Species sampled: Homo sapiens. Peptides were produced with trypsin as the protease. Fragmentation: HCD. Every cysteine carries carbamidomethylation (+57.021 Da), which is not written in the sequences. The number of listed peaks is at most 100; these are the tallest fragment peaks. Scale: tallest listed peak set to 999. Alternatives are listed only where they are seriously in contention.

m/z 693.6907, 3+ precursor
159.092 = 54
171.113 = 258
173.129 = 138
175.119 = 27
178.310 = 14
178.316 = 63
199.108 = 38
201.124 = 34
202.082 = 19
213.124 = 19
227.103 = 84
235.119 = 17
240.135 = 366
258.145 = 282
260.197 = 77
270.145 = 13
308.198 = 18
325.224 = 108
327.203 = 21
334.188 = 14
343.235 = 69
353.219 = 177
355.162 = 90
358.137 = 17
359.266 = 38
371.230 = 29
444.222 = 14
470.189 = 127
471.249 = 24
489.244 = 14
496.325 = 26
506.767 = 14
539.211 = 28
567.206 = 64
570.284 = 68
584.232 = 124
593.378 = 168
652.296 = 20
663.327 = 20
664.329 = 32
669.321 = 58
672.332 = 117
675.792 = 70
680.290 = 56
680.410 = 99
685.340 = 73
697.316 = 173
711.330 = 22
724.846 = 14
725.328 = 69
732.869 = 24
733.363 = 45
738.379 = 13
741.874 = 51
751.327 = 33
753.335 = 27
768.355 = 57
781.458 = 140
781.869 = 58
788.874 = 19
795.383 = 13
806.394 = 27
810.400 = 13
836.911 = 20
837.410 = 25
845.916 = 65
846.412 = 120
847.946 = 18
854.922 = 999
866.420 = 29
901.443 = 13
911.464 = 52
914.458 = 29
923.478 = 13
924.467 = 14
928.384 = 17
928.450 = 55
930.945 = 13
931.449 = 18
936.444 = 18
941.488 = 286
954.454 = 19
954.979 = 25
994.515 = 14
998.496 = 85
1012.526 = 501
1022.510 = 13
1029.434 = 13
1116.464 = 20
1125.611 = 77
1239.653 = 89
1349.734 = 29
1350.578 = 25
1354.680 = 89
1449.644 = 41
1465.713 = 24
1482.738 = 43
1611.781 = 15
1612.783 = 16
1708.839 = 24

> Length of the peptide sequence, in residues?
19 residues long.

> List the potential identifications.
AVSIPEQDNIACTSPHVLK (99%)

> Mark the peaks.
y15 2+ = 854.92 | y9 = 1012.53 | b3-H2O = 240.14 | y8 = 941.49 | b3 = 258.15 | b2 = 171.11 | b4-H2O = 353.22 | internal-PEQDNI = 697.32 | y5 = 593.38 | y7 = 781.46 | internal-SI-CO = 173.13 | internal-PEQD = 470.19 | internal-PEQDN = 584.23 | y15-NH3 2+ = 846.41 | y6 = 680.41 | internal-PEQ = 355.16 | y11 = 1239.65 | y12 = 1354.68 | internal-PE = 227.10 | y10 = 1125.61 | y2 = 260.20 | a4 = 343.24 | y15-H2O 2+ = 845.92 | y16 2+ = 911.46 | y13 2+ = 741.87 | y13-NH3 2+ = 733.36 | y13 = 1482.74 | y3 = 359.27 | internal-PE-CO = 199.11 | internal-SI = 201.12 | b4 = 371.23 | y14 2+ = 806.39 | y4 = 496.33 | y17 2+ = 954.98 | y15 = 1708.84 | y13-NH3 = 1465.71 | y13-H2O 2+ = 732.87 | y8 2+ = 471.25 | b9 = 954.45 | b9-H2O = 936.44 | internal-QDN = 358.14 | internal-PH = 235.12 | y14 isotope = 1612.78 | y14 = 1611.78 | y9 2+ = 506.77 | y9-H2O = 994.52 | internal-PHV = 334.19 | y8-NH3 = 924.47 | y8-H2O = 923.48

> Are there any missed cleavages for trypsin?
No missed sites.